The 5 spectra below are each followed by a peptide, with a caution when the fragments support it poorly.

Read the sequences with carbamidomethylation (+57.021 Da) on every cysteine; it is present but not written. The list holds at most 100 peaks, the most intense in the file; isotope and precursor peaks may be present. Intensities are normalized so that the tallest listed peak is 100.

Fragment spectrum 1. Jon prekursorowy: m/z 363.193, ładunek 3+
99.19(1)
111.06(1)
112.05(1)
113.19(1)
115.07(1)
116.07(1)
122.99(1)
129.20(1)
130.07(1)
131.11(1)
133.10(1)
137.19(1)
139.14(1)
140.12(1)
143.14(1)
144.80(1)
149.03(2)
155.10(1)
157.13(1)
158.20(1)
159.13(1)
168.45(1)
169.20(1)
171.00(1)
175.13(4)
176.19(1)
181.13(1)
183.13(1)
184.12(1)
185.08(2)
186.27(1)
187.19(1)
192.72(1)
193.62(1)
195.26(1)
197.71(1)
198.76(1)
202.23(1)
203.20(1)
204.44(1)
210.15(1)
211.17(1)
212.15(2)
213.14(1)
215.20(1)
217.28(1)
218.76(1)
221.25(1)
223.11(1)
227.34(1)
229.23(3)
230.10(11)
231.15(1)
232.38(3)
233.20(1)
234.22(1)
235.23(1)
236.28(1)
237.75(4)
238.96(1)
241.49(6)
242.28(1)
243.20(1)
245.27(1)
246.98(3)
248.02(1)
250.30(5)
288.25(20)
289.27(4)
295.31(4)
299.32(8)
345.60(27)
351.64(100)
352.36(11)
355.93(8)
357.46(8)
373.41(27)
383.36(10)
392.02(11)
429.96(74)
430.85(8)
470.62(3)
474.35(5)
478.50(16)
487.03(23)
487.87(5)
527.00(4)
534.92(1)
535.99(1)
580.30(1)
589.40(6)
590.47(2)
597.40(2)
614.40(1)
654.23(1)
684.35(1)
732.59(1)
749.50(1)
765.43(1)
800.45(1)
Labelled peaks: 175.13 = y1; 288.25 = y2; 474.35 = y3; 237.75 = y3(2+); 589.40 = y4; 295.31 = y4(2+); 373.41 = y5(2+); 429.96 = y6(2+); 230.10 = b2; 250.30 = b4(2+); 478.50 = y7-H2O(2+); 392.02 = b6-H2O(2+); 357.46 = precursor-H2O(3+); 590.47 = y4 13C
Assignment: NN(+0.98)LRDWLR
ID confidence: weak
Alternatives: N(+0.98)NLRDWLR (weak)
Same sequence; the site is what is uncertain.
Measured neutral mass: 1086.557 Da

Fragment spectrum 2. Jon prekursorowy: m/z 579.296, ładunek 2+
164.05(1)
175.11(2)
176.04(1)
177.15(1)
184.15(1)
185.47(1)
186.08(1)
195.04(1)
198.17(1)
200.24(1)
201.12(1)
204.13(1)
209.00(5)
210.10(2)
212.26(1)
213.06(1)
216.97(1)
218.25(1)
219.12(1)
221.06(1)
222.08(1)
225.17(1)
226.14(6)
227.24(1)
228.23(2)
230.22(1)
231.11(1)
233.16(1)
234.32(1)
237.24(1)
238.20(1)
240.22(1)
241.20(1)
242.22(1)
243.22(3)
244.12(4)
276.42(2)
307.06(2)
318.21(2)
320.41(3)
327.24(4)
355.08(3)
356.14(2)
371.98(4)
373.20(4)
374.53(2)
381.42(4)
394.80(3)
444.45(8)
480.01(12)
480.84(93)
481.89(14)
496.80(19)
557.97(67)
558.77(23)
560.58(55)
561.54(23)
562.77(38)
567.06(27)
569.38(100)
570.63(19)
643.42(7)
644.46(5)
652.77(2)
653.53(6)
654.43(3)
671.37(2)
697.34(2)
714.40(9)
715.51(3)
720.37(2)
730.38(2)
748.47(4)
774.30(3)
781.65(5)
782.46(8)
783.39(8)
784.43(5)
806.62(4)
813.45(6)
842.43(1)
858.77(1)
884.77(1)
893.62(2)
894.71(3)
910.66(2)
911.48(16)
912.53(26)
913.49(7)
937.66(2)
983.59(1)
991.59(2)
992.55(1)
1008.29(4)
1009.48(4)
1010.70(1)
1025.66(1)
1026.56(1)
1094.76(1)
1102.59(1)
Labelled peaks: 643.42 = y4; 714.40 = y5; 813.45 = y6; 444.45 = b5; 697.34 = y5-NH3; 327.24 = b4-H2O; 715.51 = y5 13C
Assignment: TATAVAHCK(+43.01)R
ID confidence: very weak
Alternatives: none
Measured neutral mass: 1156.577 Da

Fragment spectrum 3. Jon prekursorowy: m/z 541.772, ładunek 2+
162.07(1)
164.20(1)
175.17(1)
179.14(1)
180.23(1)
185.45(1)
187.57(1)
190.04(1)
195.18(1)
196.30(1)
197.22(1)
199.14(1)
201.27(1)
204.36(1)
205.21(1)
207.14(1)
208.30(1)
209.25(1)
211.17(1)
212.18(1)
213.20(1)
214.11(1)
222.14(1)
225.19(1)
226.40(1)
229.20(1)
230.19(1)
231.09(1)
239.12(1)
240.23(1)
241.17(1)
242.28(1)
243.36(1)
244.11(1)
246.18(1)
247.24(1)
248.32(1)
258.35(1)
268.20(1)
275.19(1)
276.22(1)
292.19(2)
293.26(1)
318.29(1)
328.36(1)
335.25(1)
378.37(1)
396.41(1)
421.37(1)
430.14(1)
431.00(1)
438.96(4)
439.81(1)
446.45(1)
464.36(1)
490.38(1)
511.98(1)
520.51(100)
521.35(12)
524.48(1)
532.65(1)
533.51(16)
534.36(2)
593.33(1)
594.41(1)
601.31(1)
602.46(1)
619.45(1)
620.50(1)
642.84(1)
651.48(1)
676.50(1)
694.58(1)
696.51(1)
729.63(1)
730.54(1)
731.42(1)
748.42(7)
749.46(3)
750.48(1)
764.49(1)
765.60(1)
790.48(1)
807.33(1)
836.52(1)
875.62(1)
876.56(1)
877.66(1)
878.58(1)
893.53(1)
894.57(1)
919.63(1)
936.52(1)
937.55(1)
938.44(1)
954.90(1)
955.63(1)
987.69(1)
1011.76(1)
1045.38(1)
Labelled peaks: 748.42 = y6; 438.96 = y7(2+); 749.46 = y6 13C
Assignment: (+43.01)-YKEETIEK
ID confidence: weak
Alternatives: none
Measured neutral mass: 1081.529 Da

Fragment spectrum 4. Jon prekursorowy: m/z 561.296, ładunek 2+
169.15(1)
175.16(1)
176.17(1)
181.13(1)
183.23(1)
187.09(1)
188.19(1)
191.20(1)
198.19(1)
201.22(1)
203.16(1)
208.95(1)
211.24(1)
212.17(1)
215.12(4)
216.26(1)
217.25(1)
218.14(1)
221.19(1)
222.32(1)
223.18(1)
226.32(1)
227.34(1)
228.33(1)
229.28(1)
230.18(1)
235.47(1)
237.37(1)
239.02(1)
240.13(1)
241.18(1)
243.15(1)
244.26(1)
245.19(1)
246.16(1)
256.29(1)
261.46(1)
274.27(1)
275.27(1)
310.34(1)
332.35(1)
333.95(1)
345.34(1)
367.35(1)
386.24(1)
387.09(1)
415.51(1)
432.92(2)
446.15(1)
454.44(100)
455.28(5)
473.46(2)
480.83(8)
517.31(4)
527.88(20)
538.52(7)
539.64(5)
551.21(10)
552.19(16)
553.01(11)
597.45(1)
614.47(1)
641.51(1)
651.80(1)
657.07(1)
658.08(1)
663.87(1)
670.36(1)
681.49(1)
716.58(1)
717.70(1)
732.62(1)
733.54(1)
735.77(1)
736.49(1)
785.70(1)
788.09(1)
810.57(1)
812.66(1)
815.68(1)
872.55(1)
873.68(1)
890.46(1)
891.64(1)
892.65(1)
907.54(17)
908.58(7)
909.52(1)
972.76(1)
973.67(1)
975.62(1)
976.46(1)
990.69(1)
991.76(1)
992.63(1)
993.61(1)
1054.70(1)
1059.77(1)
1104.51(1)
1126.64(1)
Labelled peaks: 907.54 = y7; 454.44 = y7(2+); 215.12 = b2; 908.58 = y7 13C
Assignment: ITPEEAK(+43.01)YK
ID confidence: very weak
Alternatives: ITPEEAKYK(+43.01) (very weak)
Same sequence; the site is what is uncertain.
Measured neutral mass: 1120.577 Da

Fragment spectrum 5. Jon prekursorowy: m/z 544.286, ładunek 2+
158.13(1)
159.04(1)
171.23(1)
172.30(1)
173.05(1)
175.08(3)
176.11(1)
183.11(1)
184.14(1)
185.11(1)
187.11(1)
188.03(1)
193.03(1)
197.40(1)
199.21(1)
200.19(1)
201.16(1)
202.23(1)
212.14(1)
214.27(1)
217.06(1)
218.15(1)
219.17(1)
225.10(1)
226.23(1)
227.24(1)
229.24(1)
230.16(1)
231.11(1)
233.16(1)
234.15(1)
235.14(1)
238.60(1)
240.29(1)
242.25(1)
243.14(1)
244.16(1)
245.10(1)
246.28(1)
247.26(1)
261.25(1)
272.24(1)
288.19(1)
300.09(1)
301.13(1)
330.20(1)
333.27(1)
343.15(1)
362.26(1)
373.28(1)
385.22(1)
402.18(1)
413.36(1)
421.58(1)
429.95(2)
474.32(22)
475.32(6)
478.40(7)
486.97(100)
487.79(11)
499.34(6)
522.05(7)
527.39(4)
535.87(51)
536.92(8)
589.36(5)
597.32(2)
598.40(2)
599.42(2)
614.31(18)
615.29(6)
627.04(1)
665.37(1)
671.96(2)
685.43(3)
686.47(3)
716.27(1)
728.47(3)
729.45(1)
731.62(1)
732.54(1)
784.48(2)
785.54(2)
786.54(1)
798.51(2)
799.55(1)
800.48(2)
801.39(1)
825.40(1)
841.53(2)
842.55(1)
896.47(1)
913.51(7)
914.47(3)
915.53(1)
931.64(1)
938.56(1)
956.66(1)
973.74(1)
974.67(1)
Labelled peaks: 175.08 = y1; 474.32 = y3; 589.36 = y4; 429.95 = y6(2+); 486.97 = y7(2+); 499.34 = b4; 614.31 = b5; 913.51 = b7; 728.47 = y5-NH3; 475.32 = y3 13C; 615.29 = b5 13C; 729.45 = y5-NH3 13C; 914.47 = b7 13C
Assignment: N(+0.98)NLRDWLR
ID confidence: strong
Alternatives: none
Elemental formula: C47H74N16O14 | Calculated monoisotopic mass: 1086.5570 Da | Intensity explained: 56% | Measured neutral mass: 1086.557 Da

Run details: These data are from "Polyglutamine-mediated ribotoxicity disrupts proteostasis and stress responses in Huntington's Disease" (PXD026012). Organisms in this study: Homo sapiens and Mus musculus. Polysome or detergent-resistant aggregate proteins precipitated with methanol-chloroform, reduced, alkylated and trypsin digested in urea. Peptides were separated by nanoLC on a C18 EASY-Spray column and analysed by data-dependent MS/MS on a Q Exactive Plus or Orbitrap Elite. Digestion protease: trypsin. Fragment masses are of low resolution, good to about 0.5 m/z.